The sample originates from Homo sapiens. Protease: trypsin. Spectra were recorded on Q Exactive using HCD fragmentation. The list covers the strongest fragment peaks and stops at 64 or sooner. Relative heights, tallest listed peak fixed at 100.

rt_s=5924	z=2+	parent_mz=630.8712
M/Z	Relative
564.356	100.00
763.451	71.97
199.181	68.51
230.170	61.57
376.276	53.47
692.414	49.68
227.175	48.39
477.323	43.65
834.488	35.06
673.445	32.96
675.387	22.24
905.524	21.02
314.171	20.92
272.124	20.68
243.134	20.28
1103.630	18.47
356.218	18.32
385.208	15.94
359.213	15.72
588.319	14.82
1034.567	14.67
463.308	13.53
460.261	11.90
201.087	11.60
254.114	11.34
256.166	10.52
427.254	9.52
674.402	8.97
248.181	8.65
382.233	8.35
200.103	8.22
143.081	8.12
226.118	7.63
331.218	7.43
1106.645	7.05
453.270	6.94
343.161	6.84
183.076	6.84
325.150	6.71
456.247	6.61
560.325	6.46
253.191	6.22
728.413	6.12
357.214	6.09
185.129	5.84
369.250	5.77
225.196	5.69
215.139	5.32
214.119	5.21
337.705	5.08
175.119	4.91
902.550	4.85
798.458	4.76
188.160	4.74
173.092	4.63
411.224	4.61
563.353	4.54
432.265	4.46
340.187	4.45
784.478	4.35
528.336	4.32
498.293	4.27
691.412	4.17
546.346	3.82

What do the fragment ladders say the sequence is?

The neutral mass is 1259.728 Da for the 2+ precursor at m/z 630.8712.

y series, C-terminal end first, starting from the mass of water plus a proton (19.018):
y1 376.276: +357.258 = K(+229.16)
y2 477.323: +101.047 = T
y3 564.356: +87.033 = S
y4 692.414: +128.058 = Q
y5 763.451: +71.037 = A
y6 834.488: +71.037 = A
y7 905.524: +71.036 = A
y8 1034.567: +129.043 = E
MH+ minus the last y ion: 226.17 = tentatively L/I + L/I

b ladder, starting at 1.007 for a proton, read from the N-terminus:
b2 227.175: +226.168 = tentatively L/I + L/I
b3 356.218: +129.043 = E
b4 427.254: +71.036 = A
b5 498.293: +71.039 = A

So far the sequence reads [226.168 Da]EAAAQSTK[TMT6plex], with masses in place of the unread parts.

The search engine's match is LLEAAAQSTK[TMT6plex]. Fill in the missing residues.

226.168 Da is LL, whose residues add up to 226.168.
Its calculated mass is 1259.729 Da, and the precursor gives 1259.728.

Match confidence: confident
Matched peaks: 143.08 = AA internal, 173.09 = EA-CO internal, 183.08 = EA-H2O internal, 199.18 = a2, 200.10 = AQ internal, 201.09 = EA internal, 214.12 = AAA internal, 215.14 = LE-CO internal, 227.18 = b2, 230.17 = intact tag, 243.13 = LE internal, 254.11 = EAA-H2O internal, 272.12 = EAA internal, 314.17 = LEA internal, 343.16 = EAAA internal, 356.22 = b3, 376.28 = y1, 382.23 = y5++, 385.21 = LEAA internal, 427.25 = b4, 453.27 = y7++, 477.32 = y2, 498.29 = b5, 546.35 = y3-H2O, 564.36 = y3, 674.40 = y4-H2O, 675.39 = y4-NH3, 692.41 = y4, 763.45 = y5, 834.49 = y6, 905.52 = y7, 1034.57 = y8